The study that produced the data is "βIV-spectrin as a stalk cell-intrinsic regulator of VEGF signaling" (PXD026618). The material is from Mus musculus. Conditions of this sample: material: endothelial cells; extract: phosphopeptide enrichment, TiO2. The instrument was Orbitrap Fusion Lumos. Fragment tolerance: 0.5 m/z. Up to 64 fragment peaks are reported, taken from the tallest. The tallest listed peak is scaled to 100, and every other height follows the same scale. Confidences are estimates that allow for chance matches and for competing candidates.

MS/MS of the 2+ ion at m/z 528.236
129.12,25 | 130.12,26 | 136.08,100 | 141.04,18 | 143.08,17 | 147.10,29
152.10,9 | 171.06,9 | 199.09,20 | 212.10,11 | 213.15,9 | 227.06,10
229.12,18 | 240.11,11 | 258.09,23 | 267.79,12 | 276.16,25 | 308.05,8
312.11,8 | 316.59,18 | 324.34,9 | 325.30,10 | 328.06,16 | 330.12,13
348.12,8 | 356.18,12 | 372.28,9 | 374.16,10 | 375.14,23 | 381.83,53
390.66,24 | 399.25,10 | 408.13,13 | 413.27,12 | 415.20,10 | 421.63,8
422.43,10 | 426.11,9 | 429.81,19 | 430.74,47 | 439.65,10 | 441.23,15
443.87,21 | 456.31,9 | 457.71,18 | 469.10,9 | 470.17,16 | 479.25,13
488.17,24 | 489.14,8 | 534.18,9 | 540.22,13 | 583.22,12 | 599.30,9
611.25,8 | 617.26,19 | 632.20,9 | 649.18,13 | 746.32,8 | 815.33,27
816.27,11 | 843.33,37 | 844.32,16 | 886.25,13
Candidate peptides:
1. AAS(ph)EELVEK: very strong
Explained intensity: 26%; Backbone bonds with an ion: 7 of 8; Protein match: FYVE, RhoGEF and PH domain-containing protein 6 (Fgd6, Q69ZL1); Species: Mus musculus; Measured neutral mass: 1054.457 Da; Residues whose order the peaks leave open: none
Annotation:
b2	143.08
y1	147.10
b3-98	212.10
y2-18	258.09
y2	276.16
y3	375.14
b5-98	470.17
p-98(2+)	479.25
y4	488.17
y4 M+1	489.14
b6-98	583.22
y5-18	599.30
y5	617.26
y6	746.32
y7-98	815.33
y7-98 M+1	816.27